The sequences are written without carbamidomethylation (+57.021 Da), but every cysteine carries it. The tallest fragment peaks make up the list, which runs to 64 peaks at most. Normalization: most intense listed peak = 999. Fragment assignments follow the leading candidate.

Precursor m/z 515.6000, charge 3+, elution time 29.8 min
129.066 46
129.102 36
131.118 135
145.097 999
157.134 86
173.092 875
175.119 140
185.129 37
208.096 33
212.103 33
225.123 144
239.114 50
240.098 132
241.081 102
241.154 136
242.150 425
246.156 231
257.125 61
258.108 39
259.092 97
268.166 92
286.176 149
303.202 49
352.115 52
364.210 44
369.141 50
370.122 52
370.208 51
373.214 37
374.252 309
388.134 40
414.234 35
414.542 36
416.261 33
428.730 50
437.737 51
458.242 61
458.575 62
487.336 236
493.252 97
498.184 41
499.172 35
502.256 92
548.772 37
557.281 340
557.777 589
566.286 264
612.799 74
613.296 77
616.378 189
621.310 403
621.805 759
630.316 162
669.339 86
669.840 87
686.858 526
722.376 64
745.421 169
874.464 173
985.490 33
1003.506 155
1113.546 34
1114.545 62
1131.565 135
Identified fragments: 145.097 -> a(2), 173.092 -> b(2), 621.805 -> y(10)-17(2+), 557.777 -> y(9)-17(2+), 686.858 -> y(11)(2+), 242.150 -> int. LQ, 621.310 -> y(10)-18(2+), 557.281 -> y(9)-18(2+), 374.252 -> y(3), 566.286 -> y(9)(2+), 487.336 -> y(4), 246.156 -> y(2), 616.378 -> y(5), 874.464 -> y(7), 745.421 -> y(6), 630.316 -> y(10)(2+), 1003.506 -> y(8), 286.176 -> b(3), 175.119 -> y(1), 1131.565 -> y(9), 241.081 -> int. Q(+0.98)E-18, 259.092 -> int. Q(+0.98)E, 493.252 -> y(8)-18(2+), 268.166 -> b(3)-18, 502.256 -> y(8)(2+), 157.134 -> int. AL-28, 722.376 -> y(12)(2+), 1114.545 -> y(9)-17, 458.575 -> y(11)(3+) isotope, 458.242 -> y(11)(3+), 257.125 -> int. QQ, 370.122 -> int. Q(+0.98)EE-18, 370.208 -> int. LQQ, 437.737 -> y(7)(2+), 428.730 -> y(7)-18(2+), 364.210 -> y(6)-18(2+), 388.134 -> int. Q(+0.98)EE, 258.108 -> int. QQ(+0.98), 373.214 -> y(6)(2+), 185.129 -> int. AL, 414.234 -> b(4), 1113.546 -> y(9)-18, 985.490 -> y(8)-18
Sequence: TALQQQ(+0.98)EEEIKAR
Estimated probability: 0.99
Modified residues: deamidation on Q6
Precursor mass error: -3.9 ppm
Bonds covered: 12 of 12
Organism: Homo sapiens

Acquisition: The sample analysed here came from Homo sapiens. The digest was prepared with trypsin. Dissociation method: HCD.